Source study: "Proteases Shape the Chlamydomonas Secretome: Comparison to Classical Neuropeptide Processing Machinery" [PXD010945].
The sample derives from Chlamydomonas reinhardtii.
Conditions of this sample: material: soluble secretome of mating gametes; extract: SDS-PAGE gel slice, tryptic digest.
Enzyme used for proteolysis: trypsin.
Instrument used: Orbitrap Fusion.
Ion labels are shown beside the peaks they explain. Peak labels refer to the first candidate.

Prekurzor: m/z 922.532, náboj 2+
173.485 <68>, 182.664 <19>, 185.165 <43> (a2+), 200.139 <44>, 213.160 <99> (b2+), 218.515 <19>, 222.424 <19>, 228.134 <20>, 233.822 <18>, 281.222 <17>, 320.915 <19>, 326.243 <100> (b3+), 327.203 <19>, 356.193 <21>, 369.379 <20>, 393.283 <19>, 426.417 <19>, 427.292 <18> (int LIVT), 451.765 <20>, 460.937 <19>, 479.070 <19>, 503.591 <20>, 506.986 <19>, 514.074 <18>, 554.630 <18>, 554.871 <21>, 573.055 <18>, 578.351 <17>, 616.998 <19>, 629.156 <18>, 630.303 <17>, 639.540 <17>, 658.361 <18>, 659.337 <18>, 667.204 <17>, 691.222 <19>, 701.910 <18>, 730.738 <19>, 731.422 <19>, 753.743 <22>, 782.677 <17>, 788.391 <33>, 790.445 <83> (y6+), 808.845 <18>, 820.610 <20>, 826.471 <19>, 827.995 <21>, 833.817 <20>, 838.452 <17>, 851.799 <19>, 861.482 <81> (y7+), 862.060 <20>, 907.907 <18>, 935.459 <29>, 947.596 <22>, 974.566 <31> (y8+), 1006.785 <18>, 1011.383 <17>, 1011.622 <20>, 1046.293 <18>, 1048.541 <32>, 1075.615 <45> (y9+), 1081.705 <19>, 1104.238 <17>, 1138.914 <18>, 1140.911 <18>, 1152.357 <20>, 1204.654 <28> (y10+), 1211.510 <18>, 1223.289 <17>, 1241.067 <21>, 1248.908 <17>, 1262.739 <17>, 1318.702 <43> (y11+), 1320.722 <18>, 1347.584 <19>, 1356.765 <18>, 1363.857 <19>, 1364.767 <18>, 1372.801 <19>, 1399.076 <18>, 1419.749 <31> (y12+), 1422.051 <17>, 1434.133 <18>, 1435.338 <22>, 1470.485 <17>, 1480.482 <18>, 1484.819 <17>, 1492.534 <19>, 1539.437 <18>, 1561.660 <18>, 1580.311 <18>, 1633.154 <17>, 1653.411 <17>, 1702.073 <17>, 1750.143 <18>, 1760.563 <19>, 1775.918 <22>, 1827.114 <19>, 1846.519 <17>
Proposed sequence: VLIVTNETIAPLYLER (confidence 99%)
Modifications: none
Molecular formula: C85H142N20O25
Matched intensity: 25%
Backbone bonds with an ion: 9 of 15
Measured neutral mass: 1843.049 Da
Residues whose order the peaks leave open: V1-L2, P11-R16
Probable second peptide in the scan: NIVINQIIFPESVGGSR (2+, m/z 922.01): b2+ 228.134, b3+ 327.203, y8+ 788.391, y9+ 935.459, y10+ 1048.541